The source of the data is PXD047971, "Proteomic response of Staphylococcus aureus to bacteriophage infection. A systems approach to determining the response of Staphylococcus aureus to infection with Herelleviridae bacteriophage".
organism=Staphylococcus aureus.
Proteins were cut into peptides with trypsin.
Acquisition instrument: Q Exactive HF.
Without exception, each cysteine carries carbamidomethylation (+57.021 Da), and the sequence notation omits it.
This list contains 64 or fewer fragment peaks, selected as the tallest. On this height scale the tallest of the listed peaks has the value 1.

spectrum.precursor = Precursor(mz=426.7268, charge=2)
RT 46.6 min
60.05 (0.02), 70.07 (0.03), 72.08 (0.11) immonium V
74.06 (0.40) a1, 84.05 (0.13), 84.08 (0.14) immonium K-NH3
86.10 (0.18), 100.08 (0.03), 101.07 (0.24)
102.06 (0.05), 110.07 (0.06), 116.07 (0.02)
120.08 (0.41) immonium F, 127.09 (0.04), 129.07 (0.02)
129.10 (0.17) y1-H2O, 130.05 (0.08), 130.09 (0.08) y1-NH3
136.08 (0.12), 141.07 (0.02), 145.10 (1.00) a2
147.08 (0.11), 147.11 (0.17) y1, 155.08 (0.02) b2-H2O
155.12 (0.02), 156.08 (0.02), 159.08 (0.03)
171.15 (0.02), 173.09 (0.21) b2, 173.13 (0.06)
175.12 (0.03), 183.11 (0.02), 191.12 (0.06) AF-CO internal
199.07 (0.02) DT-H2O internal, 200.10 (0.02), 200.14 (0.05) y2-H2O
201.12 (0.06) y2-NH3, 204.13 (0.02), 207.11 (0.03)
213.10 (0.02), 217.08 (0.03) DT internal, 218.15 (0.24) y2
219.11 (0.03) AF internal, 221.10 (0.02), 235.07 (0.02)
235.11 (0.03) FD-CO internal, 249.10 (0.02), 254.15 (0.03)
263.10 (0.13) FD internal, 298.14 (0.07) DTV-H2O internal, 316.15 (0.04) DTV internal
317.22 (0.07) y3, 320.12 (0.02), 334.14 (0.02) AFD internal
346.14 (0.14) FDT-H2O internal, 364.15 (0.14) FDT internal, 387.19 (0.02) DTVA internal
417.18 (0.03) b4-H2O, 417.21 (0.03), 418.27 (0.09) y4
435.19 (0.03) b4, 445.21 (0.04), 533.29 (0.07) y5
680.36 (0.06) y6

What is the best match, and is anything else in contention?
TAFDTVAK
How sure: 99%
Next best: n/a

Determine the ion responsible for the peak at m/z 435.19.
m/z 435.19 is due to b4, that is, the first 4 residues (TAFD), charge 1+.